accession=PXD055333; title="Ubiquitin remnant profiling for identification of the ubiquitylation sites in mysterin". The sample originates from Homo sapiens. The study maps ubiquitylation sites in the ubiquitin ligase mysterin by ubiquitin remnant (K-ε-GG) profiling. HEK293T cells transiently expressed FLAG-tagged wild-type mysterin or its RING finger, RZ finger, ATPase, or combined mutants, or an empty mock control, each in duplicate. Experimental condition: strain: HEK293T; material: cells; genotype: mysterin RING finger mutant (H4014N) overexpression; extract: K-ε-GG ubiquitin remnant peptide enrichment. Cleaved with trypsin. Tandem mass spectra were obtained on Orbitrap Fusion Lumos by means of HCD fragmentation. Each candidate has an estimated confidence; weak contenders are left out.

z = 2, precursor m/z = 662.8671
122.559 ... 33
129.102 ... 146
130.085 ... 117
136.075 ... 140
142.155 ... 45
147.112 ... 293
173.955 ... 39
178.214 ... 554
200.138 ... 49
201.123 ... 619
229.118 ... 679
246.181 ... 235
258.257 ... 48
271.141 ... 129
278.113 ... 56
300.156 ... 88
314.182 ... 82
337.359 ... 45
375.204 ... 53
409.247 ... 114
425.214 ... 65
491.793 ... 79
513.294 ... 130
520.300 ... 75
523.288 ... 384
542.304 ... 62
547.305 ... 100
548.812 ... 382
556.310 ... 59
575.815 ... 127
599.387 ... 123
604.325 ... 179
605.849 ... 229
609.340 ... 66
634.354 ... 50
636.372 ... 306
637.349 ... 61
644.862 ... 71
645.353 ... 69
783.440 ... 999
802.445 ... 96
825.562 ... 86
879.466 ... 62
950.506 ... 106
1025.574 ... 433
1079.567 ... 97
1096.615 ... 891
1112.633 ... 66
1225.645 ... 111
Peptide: VEAK(gg)FINYVK
Est. probability: 99%
Modifications: a diglycine remnant of ubiquitin on K4
Molecular formula: C62H97N15O17
Organism: Homo sapiens
Neutral mass: 1323.720 Da
Annotation: 129.102 [y1-H2O+], 130.085 [y1-NH3+], 136.075 [immonium Y], 147.112 [y1+], 201.123 [a2+], 229.118 [b2+], 246.181 [y2+], 278.113 [NY internal], 300.156 [b3+], 314.182 [AK(gg) internal], 375.204 [FIN internal], 409.247 [y3+], 513.294 [y7++], 523.288 [y4+], 548.812 [y8++], 604.325 [y9-H2O++], 636.372 [y5+], 783.440 [y6+], 802.445 [b6+], 1025.574 [y7+], 1096.615 [y8+], 1225.645 [y9+]